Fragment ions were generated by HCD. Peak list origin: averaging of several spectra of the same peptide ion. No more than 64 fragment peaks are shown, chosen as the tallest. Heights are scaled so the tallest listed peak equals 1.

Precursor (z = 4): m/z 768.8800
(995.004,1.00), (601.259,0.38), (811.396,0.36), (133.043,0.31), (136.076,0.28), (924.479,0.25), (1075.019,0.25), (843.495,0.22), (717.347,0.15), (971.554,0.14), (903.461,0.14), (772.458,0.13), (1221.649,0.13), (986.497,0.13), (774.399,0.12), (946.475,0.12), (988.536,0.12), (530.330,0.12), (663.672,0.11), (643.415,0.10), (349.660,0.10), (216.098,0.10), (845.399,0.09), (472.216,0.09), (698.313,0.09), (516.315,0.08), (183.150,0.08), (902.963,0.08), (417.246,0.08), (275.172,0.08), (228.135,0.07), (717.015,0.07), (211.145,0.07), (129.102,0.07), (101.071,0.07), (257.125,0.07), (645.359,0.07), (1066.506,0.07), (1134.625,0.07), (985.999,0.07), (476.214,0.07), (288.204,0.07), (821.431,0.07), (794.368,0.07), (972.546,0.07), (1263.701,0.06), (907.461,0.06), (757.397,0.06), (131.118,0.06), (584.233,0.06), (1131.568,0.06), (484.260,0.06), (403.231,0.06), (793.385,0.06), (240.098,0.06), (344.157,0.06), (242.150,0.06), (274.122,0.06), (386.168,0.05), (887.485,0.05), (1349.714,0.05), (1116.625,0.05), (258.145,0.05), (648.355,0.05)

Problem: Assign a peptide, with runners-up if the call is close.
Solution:
* SQQQEPLLC(cam)PSYQSYFKTIEELQQK, 99%

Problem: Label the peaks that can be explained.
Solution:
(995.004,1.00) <y16(2+)>, (601.259,0.38) <b5>, (811.396,0.36) <b7>, (133.043,0.31) <immonium C(cam)>, (136.076,0.28) <immonium Y>, (924.479,0.25) <b8>, (1075.019,0.25) <y17(2+)>, (843.495,0.22) <none>, (717.347,0.15) <y17(3+) isotope>, (971.554,0.14) <none>, (903.461,0.14) <y14(2+) isotope>, (772.458,0.13) <none>, (1221.649,0.13) <none>, (986.497,0.13) <y16-NH3(2+)>, (774.399,0.12) <y6>, (946.475,0.12) <y15(2+)>, (988.536,0.12) <y8>, (530.330,0.12) <none>, (663.672,0.11) <y16(3+)>, (643.415,0.10) <none>, (349.660,0.10) <none>, (216.098,0.10) <b2>, (845.399,0.09) <none>, (472.216,0.09) <b4>, (698.313,0.09) <b6>, (516.315,0.08) <y4>, (183.150,0.08) <PL-CO internal>, (902.963,0.08) <y14(2+)>, (417.246,0.08) <none>, (275.172,0.08) <y2>, (228.135,0.07) <none>, (717.015,0.07) <y17(3+)>, (211.145,0.07) <PL internal>, (129.102,0.07) <y1-H2O>, (101.071,0.07) <immonium Q>, (257.125,0.07) <QQ internal>, (645.359,0.07) <y5>, (1066.506,0.07) <b9-H2O>, (1134.625,0.07) <none>, (985.999,0.07) <y16-H2O(2+)>, (476.214,0.07) <PSYQ internal>, (288.204,0.07) <none>, (821.431,0.07) <y13(2+)>, (794.368,0.07) <b7-NH3>, (972.546,0.07) <none>, (1263.701,0.06) <y10>, (907.461,0.06) <b8-NH3>, (757.397,0.06) <y12(2+)>, (131.118,0.06) <none>, (584.233,0.06) <b5-NH3>, (1131.568,0.06) <y18(2+)>, (484.260,0.06) <PLLC(cam) internal>, (403.231,0.06) <y3>, (793.385,0.06) <b7-H2O>, (240.098,0.06) <none>, (344.157,0.06) <b3>, (242.150,0.06) <LQ internal>, (274.122,0.06) <LC(cam) internal>, (386.168,0.05) <QQE internal>, (887.485,0.05) <y7>, (1349.714,0.05) <none>, (1116.625,0.05) <y9>, (258.145,0.05) <y2-NH3>, (648.355,0.05) <none>

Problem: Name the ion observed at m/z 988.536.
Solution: m/z 988.536 is due to y8, that is, the last 8 residues (TIEELQQK), charge 1+.